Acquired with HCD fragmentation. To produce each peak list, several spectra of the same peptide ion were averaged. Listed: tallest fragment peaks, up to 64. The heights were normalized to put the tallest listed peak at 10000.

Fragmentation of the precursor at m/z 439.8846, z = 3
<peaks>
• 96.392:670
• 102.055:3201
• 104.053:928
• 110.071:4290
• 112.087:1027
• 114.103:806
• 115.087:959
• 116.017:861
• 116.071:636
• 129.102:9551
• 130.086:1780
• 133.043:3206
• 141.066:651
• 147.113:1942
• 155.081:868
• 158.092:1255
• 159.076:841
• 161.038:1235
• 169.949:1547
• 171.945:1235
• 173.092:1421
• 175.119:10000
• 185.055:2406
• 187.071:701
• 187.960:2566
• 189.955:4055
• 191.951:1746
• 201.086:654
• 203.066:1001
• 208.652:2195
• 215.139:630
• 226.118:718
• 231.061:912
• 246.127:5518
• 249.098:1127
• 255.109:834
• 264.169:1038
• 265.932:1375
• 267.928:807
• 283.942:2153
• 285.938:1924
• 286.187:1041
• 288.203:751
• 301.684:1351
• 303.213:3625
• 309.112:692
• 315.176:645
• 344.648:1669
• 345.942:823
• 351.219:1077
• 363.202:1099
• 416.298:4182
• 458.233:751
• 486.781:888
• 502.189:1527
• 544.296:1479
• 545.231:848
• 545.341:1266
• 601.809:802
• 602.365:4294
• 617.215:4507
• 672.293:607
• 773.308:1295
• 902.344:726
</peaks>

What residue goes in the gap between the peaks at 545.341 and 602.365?
The interval measures 57.024 and matches glycine (G), residue mass 57.021.

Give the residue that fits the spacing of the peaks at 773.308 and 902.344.
The gap is 129.036, which matches glutamate (E), residue mass 129.043.

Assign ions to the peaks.
- y1, 175.12
- y2, 303.21
- y3, 416.30
- y3 2+, 208.65
- y4, 545.34
- y5, 602.37
- y5 2+, 301.68
- y6 2+, 351.22
- y8 2+, 486.78
- y9 2+, 544.30
- y9 3+, 363.20
- y10 2+, 601.81
- b2, 231.06
- b4, 502.19
- b5, 617.22
- b5 2+, 309.11
- b7, 773.31
- b8, 902.34
- y1-NH3, 158.09
- y2-NH3, 286.19
- y4-H2O 2+, 264.17
- a2, 203.07
- Imm-E, 102.06
- Imm-R-NH3, 112.09

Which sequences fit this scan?
#1 DDDRDVGELKR, probability 99%